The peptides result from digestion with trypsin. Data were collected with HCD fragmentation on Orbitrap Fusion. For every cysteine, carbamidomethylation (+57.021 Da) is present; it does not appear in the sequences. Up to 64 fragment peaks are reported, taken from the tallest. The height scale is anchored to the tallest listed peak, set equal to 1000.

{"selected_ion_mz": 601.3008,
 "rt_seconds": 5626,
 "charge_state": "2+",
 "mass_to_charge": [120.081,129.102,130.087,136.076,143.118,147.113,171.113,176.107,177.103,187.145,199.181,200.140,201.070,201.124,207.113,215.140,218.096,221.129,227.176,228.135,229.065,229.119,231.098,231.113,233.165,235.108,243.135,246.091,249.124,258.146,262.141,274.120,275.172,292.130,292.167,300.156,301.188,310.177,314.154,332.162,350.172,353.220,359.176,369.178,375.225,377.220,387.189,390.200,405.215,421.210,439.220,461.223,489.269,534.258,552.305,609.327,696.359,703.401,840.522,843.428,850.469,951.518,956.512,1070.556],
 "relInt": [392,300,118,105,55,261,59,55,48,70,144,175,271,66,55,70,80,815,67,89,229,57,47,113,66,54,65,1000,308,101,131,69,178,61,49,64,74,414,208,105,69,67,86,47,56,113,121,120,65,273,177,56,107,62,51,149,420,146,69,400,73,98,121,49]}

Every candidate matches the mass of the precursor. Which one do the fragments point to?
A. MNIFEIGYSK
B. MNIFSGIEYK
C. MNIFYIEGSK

Candidate B.

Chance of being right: 99%
Annotated peaks: y1+ 147.113, y2+ 310.177, y3+ 439.220, y4+ 552.305, y5+ 609.327, y6+ 696.359, y7+ 843.428, y8+ 956.512, y9+ 1070.556, b2+ 246.091, b3+ 359.176, y1-H2O+ 129.102, y1-NH3+ 130.087, y2-H2O+ 292.167, y3-H2O+ 421.210, b2-NH3+ 229.065, a2+ 218.096, int. GI-CO 143.118, int. GI 171.113, int. NI-CO 200.140, int. FS-CO 207.113, int. IE-CO 215.140, int. NI 228.135, int. FS 235.108, int. IE 243.135, int. SGI 258.146, int. FSG-H2O 274.120, int. FSG 292.130, int. GIE 300.156, int. SGIE 387.189, int. IFSG 405.215, imm. F 120.081, imm. Y 136.076
Probably co-isolated: TFTFTLVDGAK [z=2] - b2+ 249.124, y3+ 275.172, b3+ 350.172, y4+ 390.200, y5+ 489.269, y7+ 703.401, y8+ 850.469, y9+ 951.518